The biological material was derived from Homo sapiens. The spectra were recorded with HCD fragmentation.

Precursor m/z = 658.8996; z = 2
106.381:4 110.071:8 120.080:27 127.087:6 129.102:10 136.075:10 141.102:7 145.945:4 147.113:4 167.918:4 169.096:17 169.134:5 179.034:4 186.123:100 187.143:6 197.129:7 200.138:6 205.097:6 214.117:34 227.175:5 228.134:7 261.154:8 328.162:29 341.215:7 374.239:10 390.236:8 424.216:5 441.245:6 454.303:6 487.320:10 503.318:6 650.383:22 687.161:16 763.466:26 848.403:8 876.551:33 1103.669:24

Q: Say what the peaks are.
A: {"y1": 147.113, "y2": 261.154, "y3": 374.239, "y4": 487.320, "y5": 650.383, "y6": 763.466, "y7": 876.551, "y9": 1103.669, "b2": 214.117, "b3": 328.162, "b4": 441.245, "y1-H2O": 129.102, "b4-NH3": 424.216, "a2": 186.123, "internal NL-CO": 200.138, "internal LL": 227.175, "internal NL": 228.134, "internal NLL": 341.215, "internal LIY": 390.236, "internal NLLI": 454.303, "internal LLIY": 503.318, "immonium Y": 136.075}

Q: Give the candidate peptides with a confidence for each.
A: {"NVNLLIYLLNK": 0.99}

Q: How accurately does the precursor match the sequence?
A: The calculated value is m/z 658.9005, and the resulting error is -1.3 ppm.